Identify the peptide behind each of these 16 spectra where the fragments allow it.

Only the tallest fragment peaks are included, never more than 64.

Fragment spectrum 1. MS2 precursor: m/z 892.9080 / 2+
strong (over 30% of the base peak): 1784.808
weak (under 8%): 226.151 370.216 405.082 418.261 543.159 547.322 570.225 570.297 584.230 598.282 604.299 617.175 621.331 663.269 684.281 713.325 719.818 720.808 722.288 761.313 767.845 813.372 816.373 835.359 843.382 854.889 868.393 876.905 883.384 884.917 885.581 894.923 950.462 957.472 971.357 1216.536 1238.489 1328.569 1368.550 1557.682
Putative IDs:
* VQVQDNEGC[+57.0215]SVEATVK plus a sodium ion in place of a proton (+21.982 Da), site not determined | 0.40
Precursor neutral mass: 1783.801 Da
Assigned peaks: 418.261: y4, 570.297: b5, 720.808: y13-H2O²⁺, 835.359: b7, 843.382: y15²⁺, 950.462: y9, 1238.489: b11, 1557.682: y14, 1784.808: p

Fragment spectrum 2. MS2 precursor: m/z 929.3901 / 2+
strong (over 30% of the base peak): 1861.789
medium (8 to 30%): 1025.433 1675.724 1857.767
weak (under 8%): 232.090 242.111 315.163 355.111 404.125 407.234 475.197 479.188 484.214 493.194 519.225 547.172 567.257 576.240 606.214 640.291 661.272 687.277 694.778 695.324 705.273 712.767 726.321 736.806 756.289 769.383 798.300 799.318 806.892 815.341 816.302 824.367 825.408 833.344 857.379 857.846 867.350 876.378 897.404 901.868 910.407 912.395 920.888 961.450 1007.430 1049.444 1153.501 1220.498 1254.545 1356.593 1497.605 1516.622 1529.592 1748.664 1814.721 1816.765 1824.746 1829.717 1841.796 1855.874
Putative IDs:
* GEGVC[+57.0215]TTQN[+0.9840]SQQC[+57.0215]M[+15.9949]LK | 0.70
* GEGVC[+57.0215]TTQNSQ[+0.9840]QC[+57.0215]M[+15.9949]LK | 0.15
Protein: Acrosomal protein SP-10 (Acrv1, P50289)
Protein's organism: Mus musculus
Precursor neutral mass: 1856.766 Da
Assigned peaks (best match): 407.234: y3, 567.257: y4, 687.277: b7-H2O, 695.324: y5, 705.273: b7, 815.341: b8-H2O, 833.344: b8, 910.407: y7, 920.888: p-NH3²⁺, 1007.430: y8-H2O, 1025.433: y8, 1153.501: y9, 1254.545: y10, 1497.605: y12-H2O, 1857.767: p

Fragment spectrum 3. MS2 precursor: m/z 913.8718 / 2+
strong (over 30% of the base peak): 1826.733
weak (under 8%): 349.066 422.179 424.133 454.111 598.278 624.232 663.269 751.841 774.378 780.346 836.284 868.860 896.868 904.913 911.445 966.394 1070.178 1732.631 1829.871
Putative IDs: unidentified
Precursor neutral mass: 1825.729 Da

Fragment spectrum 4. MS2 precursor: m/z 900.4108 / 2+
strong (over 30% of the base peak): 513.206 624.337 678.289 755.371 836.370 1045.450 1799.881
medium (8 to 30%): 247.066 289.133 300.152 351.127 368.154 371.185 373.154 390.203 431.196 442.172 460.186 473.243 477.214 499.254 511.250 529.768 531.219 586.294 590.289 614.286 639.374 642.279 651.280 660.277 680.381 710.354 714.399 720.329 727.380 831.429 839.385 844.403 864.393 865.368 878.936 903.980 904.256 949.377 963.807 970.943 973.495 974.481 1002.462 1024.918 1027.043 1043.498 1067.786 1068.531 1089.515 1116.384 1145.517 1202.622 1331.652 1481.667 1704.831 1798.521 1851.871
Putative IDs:
* GEIMPNIPQM[+15.9949]SAFWY | 0.40
* GEIMPNIP[+15.9949]QMSAFWY | 0.20
* GEIMPNIPQMSAFW[+15.9949]Y | 0.05
Precursor neutral mass: 1798.807 Da
Assigned peaks (best match): 300.152: b3, 368.154: y2, 431.196: b4, 531.219: internal PQM[+15.9949]SA, 642.279: b6, 678.289: internal PQM[+15.9949]SAF, 755.371: b7, 1045.450: y8

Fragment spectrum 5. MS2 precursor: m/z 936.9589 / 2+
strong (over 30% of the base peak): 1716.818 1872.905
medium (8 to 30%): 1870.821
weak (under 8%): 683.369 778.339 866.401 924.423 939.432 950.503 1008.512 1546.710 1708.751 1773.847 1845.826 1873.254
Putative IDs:
* VGP[+15.9949]P[+15.9949]GPSGNAGPP[+15.9949]GPP[+15.9949]GP[+15.9949]VGK | 0.10
* VGPP[+15.9949]GP[+15.9949]SGNAGPP[+15.9949]GPP[+15.9949]GP[+15.9949]VGK | 0.10
* VGP[+15.9949]P[+15.9949]GPSGNAGPP[+15.9949]GP[+15.9949]P[+15.9949]GPVGK | 0.10
* VGPP[+15.9949]GP[+15.9949]SGNAGPP[+15.9949]GP[+15.9949]P[+15.9949]GPVGK | 0.10
Precursor neutral mass: 1871.903 Da
Assigned peaks (best match): 683.369: y7, 778.339: b9-NH3, 866.401: b10, 950.503: y10, 1716.818: y19, 1773.847: y20, 1872.905: p

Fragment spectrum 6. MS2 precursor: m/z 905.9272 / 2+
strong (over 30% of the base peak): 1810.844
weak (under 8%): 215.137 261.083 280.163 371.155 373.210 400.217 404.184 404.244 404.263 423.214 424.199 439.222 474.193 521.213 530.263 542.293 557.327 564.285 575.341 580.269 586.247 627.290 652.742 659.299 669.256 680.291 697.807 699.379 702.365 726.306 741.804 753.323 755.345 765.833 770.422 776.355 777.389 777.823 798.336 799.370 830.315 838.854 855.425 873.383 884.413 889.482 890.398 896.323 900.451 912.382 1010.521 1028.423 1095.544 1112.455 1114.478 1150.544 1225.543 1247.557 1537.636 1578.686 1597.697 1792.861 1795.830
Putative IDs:
* TLGQWIAENPDC[+57.0215]LGSK, carrying a sodium ion in place of a proton (+21.982 Da) at an undetermined site | 0.90
Protein: Mannose-6-phosphate isomerase (Mpi, Q924M7)
Protein's organism: Mus musculus
Precursor neutral mass: 1809.840 Da
Assigned peaks: 215.137: b2, 400.217: b4, 404.244: y4, 521.213: y9²⁺, 564.285: y5, 697.807: y12-NH3²⁺, 699.379: b6, 770.422: b7, 776.355: y7, 890.398: y8, 1112.455: y10, 1225.543: y11, 1247.557: b11, 1578.686: y14-H2O

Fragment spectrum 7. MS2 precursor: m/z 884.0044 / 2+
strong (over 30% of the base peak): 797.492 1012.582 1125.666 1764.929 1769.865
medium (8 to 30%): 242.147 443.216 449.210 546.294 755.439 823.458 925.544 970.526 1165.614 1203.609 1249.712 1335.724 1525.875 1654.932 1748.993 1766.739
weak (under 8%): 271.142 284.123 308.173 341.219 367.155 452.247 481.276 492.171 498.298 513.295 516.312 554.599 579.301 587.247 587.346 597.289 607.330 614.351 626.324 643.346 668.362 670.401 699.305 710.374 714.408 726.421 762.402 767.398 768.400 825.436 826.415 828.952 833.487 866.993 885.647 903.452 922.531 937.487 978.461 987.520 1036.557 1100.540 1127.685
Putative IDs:
* LQVSN[+0.9840]VLSQPLAQAAVK | 0.98
Protein: Dolichyl-diphosphooligosaccharide--protein glycosyltransferase subunit 2 (Rpn2, Q9DBG6)
Protein's organism: Mus musculus
Precursor neutral mass: 1765.994 Da
Assigned peaks: 242.147: b2, 271.142: internal AQA, 341.219: b3, 481.276: internal PLAQA, 516.312: y5, 587.346: y6, 755.439: b7, 797.492: y8, 825.436: b8-NH3, 925.544: y9, 970.526: b9, 1012.582: y10, 1125.666: y11, 1525.875: y15

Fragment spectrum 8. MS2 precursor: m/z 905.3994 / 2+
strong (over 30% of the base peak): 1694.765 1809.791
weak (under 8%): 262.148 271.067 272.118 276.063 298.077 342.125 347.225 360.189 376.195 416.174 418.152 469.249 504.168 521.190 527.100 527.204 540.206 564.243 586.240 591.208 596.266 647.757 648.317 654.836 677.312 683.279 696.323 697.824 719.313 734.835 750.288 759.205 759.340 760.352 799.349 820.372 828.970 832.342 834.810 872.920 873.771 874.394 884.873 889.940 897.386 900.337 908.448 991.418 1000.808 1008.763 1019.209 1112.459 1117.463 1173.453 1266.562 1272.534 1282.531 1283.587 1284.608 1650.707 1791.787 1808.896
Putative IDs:
* DPEGQPGGELMLGGTDSK and a sodium ion in place of a proton (+21.982 Da), position not fixed by the fragments | 0.40
Precursor neutral mass: 1808.784 Da
Assigned peaks: 342.125: b3, 527.204: b5, 586.240: y6, 697.824: y14-NH3²⁺, 734.835: y15²⁺, 799.349: y16²⁺, 1266.562: y13-NH3, 1283.587: y13, 1694.765: y17, 1809.791: p

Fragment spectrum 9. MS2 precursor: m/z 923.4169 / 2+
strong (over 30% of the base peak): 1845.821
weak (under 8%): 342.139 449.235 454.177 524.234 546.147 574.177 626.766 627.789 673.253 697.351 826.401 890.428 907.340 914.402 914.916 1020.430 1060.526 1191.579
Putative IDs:
* M[+15.9949]EEGE[-18.0106]VYAIETFGSTGK | 0.15
* M[+15.9949]E[-18.0106]EGEVYAIETFGSTGK | 0.15
* M[+15.9949]EE[-18.0106]GEVYAIETFGSTGK | 0.15
Precursor neutral mass: 1844.819 Da
Assigned peaks (best match): 449.235: y5, 574.177: b5, 673.253: b6, 697.351: y7, 826.401: y8, 907.340: b8, 914.402: p-H2O²⁺, 914.916: p-NH3²⁺, 1020.430: b9, 1845.821: p

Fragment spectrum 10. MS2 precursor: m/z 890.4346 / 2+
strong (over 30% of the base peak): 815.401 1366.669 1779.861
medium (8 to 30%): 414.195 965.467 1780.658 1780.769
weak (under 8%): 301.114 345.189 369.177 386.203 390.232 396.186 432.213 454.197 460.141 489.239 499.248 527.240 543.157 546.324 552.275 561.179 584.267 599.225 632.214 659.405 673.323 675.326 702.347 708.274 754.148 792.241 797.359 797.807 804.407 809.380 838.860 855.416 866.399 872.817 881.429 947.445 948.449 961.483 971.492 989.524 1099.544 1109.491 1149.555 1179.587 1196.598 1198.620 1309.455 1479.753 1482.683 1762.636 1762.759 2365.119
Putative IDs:
* GDAGLP[+15.9949]GPQGVP[+15.9949]GGVGSP[+15.9949]GR | 0.75
Precursor neutral mass: 1778.855 Da
Assigned peaks: 301.114: b4, 345.189: y3, 386.203: a5, 396.186: b5-H2O, 414.195: b5, 432.213: y4, 489.239: y5, 499.248: a6, 527.240: b6, 552.275: internal P[+15.9949]GPQGV, 584.267: b7, 675.326: y15-NH3²⁺, 702.347: y8, 804.407: y18²⁺, 809.380: b9, 815.401: y9, 866.399: b10, 881.429: p-H2O²⁺, 947.445: b11-H2O, 948.449: b11-NH3, 965.467: b11, 971.492: y11, 1099.544: y12, 1179.587: y13-NH3, 1196.598: y13, 1366.669: y15, 1479.753: y16, 1779.861: p

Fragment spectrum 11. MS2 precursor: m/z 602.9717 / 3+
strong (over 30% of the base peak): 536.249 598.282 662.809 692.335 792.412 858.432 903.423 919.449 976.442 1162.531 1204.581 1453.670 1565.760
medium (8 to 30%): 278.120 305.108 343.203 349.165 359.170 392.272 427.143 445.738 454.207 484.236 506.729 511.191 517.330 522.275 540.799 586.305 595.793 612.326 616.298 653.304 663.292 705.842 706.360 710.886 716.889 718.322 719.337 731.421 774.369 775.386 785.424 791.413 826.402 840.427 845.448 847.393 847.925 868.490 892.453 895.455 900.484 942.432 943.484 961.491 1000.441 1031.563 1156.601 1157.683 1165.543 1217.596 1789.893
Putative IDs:
* QLLQEEVGPVGVETMR, carrying a sodium ion in place of a proton (+21.982 Da) at an undetermined site | 0.35
Precursor neutral mass: 1805.893 Da
Assigned peaks: 536.249: y4, 598.282: y11²⁺, 612.326: b5, 662.809: y12²⁺, 692.335: y6, 718.322: y13-NH3²⁺, 774.369: y7-NH3, 791.413: y7, 919.449: b8, 1565.760: y14

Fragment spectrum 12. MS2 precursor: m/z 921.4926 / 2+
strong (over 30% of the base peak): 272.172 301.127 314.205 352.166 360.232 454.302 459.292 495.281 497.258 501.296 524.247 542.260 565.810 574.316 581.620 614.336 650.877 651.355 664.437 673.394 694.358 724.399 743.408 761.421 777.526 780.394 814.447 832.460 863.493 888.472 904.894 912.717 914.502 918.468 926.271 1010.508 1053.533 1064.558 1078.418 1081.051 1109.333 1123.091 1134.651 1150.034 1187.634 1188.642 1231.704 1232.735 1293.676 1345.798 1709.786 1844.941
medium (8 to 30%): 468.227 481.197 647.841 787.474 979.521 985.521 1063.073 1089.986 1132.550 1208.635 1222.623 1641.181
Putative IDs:
* IVFVSSQAGQLGLFGFTA | 0.90
Protein: 3-ketodihydrosphingosine reductase (Kdsr, Q6GV12)
Protein's organism: Mus musculus
Precursor neutral mass: 1840.971 Da
Assigned peaks: 352.166: internal FGF, 360.232: b3, 459.292: b4, 524.247: y5-H2O, 542.260: y5, 694.358: y7-H2O, 743.408: b7-H2O, 761.421: b7, 814.447: b8-H2O, 832.460: b8, 1064.558: y11-NH3, 1187.634: b12

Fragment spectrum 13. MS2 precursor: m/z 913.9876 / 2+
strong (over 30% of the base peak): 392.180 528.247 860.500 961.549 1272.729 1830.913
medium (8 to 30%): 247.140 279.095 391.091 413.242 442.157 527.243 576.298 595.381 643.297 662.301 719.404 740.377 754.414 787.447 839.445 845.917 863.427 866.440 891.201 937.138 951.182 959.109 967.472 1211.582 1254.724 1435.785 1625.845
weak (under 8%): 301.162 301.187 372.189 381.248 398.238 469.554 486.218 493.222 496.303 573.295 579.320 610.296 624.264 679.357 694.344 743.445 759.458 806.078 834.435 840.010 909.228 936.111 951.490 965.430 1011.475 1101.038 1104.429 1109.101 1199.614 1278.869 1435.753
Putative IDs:
* YDLYPTLTPLAVAYAR | 0.90
Protein: Bifunctional purine biosynthesis protein ATIC (Atic, Q9CWJ9)
Protein's organism: Mus musculus
Precursor neutral mass: 1825.961 Da
Assigned peaks: 279.095: b2, 381.248: internal PLAV, 392.180: b3, 579.320: y5, 860.500: y8, 866.440: b7, 961.549: y9, 967.472: b8, 1254.724: y12-H2O, 1272.729: y12, 1435.785: y13

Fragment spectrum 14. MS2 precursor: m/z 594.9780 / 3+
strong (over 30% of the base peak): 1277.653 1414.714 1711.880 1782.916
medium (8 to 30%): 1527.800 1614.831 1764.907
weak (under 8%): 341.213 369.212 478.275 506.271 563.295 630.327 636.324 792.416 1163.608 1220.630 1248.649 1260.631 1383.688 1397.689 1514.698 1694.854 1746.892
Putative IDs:
* APSIHGGSGGR[+14.0157]GVSVSSTR | 0.85
Protein: Keratin, type I cytoskeletal 19 (Krt19, P19001)
Protein's organism: Mus musculus
Precursor neutral mass: 1781.912 Da
Assigned peaks: 369.212: b4, 478.275: a5, 506.271: b5, 563.295: b6, 630.327: y14-H2O²⁺, 636.324: y6, 792.416: y8, 1163.608: y12, 1220.630: y13, 1260.631: y14-NH3, 1277.653: y14, 1397.689: y15-NH3, 1414.714: y15, 1527.800: y16, 1614.831: y17, 1694.854: y18-NH3, 1711.880: y18, 1782.916: p

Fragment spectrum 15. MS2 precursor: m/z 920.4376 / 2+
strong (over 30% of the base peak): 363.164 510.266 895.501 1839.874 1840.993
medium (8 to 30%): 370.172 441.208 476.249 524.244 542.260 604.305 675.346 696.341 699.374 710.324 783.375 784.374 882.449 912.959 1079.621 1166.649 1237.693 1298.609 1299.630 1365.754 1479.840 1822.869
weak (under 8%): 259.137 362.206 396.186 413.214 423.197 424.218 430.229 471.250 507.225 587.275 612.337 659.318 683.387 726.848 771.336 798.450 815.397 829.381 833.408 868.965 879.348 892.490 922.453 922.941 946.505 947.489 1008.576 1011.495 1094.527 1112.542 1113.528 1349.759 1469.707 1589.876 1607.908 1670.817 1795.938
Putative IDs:
* [+26.0157]-SGAQATWTEVSWPHEK | 0.75
Precursor neutral mass: 1838.861 Da
Assigned peaks: 370.172: b4, 396.186: y3-NH3, 413.214: y3, 423.197: b5-H2O, 441.208: b5, 510.266: y4, 524.244: b6-H2O, 542.260: b6, 696.341: y5, 710.324: b7-H2O, 726.848: y12-H2O²⁺, 783.375: y6, 829.381: b8, 882.449: y7, 1011.495: y8, 1094.527: y9-H2O, 1112.542: y9, 1298.609: y10, 1839.874: p

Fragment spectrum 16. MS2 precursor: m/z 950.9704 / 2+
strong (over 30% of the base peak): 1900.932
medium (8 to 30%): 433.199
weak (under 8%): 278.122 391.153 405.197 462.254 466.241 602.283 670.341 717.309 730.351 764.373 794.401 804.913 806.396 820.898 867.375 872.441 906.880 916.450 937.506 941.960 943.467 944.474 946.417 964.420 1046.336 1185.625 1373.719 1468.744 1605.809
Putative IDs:
* ASHHPADFTPAVHASLDK | 0.90
Precursor neutral mass: 1899.926 Da
Assigned peaks: 278.122: b3-H2O, 405.197: a4, 433.199: b4, 462.254: y4, 670.341: y6, 794.401: y15-H2O²⁺, 937.506: y9, 941.960: p-H2O²⁺, 946.417: b9-H2O, 964.420: b9, 1185.625: y11, 1468.744: y14, 1605.809: y15, 1900.932: p

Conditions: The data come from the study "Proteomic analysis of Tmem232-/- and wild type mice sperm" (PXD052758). The sample analysed here came from Mus musculus. Protease used: trypsin. The instrument in this experiment was timsTOF Pro. Where isotope peaks gave a fragment's charge, it was converted to its singly charged m/z.